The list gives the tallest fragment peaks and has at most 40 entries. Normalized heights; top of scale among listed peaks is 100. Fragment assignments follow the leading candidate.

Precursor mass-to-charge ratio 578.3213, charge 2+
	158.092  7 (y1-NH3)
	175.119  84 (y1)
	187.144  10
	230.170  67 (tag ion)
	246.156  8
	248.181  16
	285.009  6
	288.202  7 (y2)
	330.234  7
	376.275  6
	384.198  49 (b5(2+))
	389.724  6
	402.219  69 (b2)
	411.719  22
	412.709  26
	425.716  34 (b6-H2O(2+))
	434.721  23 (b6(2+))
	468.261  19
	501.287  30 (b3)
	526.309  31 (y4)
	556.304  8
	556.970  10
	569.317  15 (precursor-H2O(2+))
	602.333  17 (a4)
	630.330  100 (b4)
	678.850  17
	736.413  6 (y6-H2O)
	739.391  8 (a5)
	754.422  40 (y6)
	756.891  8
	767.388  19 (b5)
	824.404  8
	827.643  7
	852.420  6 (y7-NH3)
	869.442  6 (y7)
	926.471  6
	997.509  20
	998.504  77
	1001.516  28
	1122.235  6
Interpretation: (tmt)-GDVEHTIR
Estimated probability: 99%
Elemental formula: C46[13C]4H83N14[15N]O16; Error: +2.9 ppm; Neutral mass: 1154.628 Da; Stretches of unproven order: none

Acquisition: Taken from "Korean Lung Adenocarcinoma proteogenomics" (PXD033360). The specimen is from Homo sapiens. The sample: material: lung tissue; clinical group: never-smoker lung adenocarcinoma without EGFR or ALK alteration; extract: tryptic peptides, high-pH reversed-phase fraction, global proteome; fraction: 13. Proteins were cut into peptides with trypsin. Precursors were fragmented using HCD; instrument: Q Exactive.